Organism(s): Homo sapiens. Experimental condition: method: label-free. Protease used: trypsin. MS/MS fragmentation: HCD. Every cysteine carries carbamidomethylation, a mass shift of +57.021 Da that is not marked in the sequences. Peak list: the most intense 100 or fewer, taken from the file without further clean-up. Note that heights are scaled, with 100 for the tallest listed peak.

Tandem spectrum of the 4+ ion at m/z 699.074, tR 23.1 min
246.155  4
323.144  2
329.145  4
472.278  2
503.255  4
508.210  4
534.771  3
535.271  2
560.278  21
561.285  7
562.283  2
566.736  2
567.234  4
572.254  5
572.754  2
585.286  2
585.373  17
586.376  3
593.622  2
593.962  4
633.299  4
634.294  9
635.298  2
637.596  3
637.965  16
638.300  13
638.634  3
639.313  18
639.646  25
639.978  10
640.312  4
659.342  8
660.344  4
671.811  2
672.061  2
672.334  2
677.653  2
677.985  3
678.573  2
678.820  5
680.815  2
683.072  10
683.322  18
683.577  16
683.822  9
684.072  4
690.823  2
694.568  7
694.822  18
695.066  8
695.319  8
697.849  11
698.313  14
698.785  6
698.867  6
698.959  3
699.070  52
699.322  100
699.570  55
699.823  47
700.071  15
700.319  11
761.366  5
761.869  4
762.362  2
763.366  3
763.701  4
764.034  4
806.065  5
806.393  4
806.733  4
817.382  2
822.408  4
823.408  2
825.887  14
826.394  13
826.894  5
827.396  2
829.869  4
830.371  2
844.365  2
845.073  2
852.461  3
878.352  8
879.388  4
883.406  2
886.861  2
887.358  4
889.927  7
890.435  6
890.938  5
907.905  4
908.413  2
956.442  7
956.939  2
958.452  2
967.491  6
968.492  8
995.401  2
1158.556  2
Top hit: M[Oxidation]DDKKEDHKEEEQERQELFASR
Estimated probability: 99%
Mods: oxidation on M1
Calculated monoisotopic mass: 2792.2672 Da
Intensity explained: 65%
Source protein: Msx2-interacting protein (SPEN, Q96T58)
Observed mass: 2792.267 Da
Fragment ions: 508.210 -> b8++, 572.254 -> b9++, 572.754 -> b9++ iso1, 593.622 -> y14+++, 634.294 -> b5+, 635.298 -> b5+ iso1, 639.313 -> y15+++, 639.646 -> y15+++ iso1, 639.978 -> y15+++ iso2, 640.312 -> y15+++ iso3, 677.653 -> y16+++, 677.985 -> y16+++ iso1, 683.072 -> prec-CH4SO++++, 683.322 -> prec-CH4SO++++ iso1, 683.577 -> prec-CH4SO++++ iso2, 683.822 -> prec-CH4SO++++ iso3, 694.568 -> prec-H2O++++, 694.822 -> prec-NH3++++, 695.066 -> prec-NH3++++ iso1, 695.319 -> prec-NH3++++ iso2, 699.070 -> prec++++, 699.322 -> prec++++ iso1, 699.570 -> prec++++ iso2, 699.823 -> prec++++ iso3, 761.366 -> y12++, 761.869 -> y12++ iso1, 763.366 -> y18+++, 763.701 -> y18+++ iso1, 764.034 -> y18+++ iso2, 806.065 -> y19+++, 806.393 -> y19+++ iso1, 806.733 -> y19+++ iso2, 817.382 -> y13-NH3++, 825.887 -> y13++, 826.394 -> y13++ iso1, 826.894 -> y13++ iso2, 827.396 -> y13++ iso3, 878.352 -> b7+, 889.927 -> y14++, 890.435 -> y14++ iso1, 890.938 -> y14++ iso2, 958.452 -> y15++